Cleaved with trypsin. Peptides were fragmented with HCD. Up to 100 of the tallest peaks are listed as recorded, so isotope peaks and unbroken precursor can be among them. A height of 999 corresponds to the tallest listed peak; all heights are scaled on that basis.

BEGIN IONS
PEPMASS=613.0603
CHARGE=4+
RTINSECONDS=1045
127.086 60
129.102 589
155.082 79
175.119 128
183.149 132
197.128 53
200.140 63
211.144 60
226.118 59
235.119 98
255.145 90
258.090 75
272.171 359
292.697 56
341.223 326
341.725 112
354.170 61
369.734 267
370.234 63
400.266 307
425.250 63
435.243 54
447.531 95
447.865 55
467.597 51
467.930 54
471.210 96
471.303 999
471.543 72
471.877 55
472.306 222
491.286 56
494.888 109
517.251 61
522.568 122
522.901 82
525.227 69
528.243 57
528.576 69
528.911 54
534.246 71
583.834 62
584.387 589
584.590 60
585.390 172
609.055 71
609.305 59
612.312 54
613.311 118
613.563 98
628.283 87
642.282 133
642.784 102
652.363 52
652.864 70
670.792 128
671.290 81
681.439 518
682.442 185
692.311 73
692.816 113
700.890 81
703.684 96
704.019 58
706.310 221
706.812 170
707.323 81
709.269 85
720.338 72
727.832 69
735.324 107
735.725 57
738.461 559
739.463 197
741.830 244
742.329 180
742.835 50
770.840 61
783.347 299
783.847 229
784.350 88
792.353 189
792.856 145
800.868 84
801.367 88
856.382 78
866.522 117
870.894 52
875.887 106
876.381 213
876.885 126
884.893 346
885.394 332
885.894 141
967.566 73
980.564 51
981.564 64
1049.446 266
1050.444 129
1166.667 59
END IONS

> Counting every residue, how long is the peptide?
23 residues long.

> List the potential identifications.
[Gln->pyro-Glu]-QTKPC[Carbamidomethyl]HGQEPHGAATQGPLAKPR 99%

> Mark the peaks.
471.303: y4, 584.387: y5, 738.461: y7, 681.439: y6, 272.171: y2, 884.893: b17++, 885.394: b17++ isotope, 341.223: y6++, 400.266: y3, 783.347: b15-H2O++, 369.734: y7++, 1049.446: b9, 741.830: b14++, 783.847: b15-H2O++ isotope, 472.306: y4 isotope, 706.310: b13++, 876.381: b17-NH3++, 739.463: y7 isotope, 682.442: y6 isotope, 742.329: b14++ isotope, 585.390: y5 isotope, 706.812: b13++ isotope, 885.894: b17++ 2nd isotope, 642.282: b11++, 183.149: int PL-CO, 1050.444: b9 isotope, 670.792: b12++, 175.119: y1, 876.885: b17-NH3++ isotope, 866.522: y8, 341.725: y6++ isotope, 494.888: b14+++, 735.324: b6, 875.887: b17-H2O++, 642.784: b11++ isotope, 235.119: int PH, 703.684: y20+++, 471.210: b13+++, 447.531: b12+++, 255.145: y2-NH3, 784.350: b15-H2O++ 2nd isotope, 709.269: int PC[Carbamidomethyl]HGQE, 671.290: b12++ isotope, 707.323: a6, 700.890: y14++, 155.082: int GP, 856.382: b16++, 258.090: int PC[Carbamidomethyl], 967.566: y9, 471.543: b13+++ isotope, 652.864: y13++ isotope, 528.576: b15+++, 525.227: b9++, 370.234: y7++ isotope, 200.140: int AK, 425.250: y8-NH3++, 583.834: y12++, 127.086: int GP-CO, 211.144: int PL, 1166.667: y12, 704.019: y20+++ isotope, 292.697: y5++, 447.865: b12+++ isotope, 471.877: b13+++ 2nd isotope, 528.911: b15+++ isotope, 435.243: y13+++, 467.930: y14+++ isotope, 652.363: y13++, 467.597: y14+++, 742.835: b14++ 2nd isotope